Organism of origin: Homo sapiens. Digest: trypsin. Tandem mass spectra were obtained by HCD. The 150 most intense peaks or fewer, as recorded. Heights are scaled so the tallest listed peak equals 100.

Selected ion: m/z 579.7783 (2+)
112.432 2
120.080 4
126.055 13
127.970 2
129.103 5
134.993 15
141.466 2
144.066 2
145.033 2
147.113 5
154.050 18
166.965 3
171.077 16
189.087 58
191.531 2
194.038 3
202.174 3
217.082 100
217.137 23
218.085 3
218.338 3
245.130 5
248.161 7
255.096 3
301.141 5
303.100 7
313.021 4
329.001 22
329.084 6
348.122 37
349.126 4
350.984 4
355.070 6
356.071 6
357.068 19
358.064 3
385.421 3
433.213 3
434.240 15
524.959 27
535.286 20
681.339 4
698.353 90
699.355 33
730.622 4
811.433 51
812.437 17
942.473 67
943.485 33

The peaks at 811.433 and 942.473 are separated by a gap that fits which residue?
Gap 131.040: methionine (M), residue mass 131.040.

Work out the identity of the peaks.
147.113 is y1 +K, 248.161 is y2 +T, 434.240 is y3 +W, 535.286 is y4 +T, 698.353 is y5 +Y, 811.433 is y6 +I, 942.473 is y7 +M, 217.082 is b2 +SE, 348.122 is b3 +M, 129.103 is y1-H2O, 189.087 is a2, 217.137 is MI-CO internal, 245.130 is MI internal, 218.085 is b2 M+1, 349.126 is b3 M+1, 699.355 is y5 M+1, 812.437 is y6 M+1, 943.485 is y7 M+1

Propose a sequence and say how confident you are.
SEMIYTWTK
P(correct): 0.99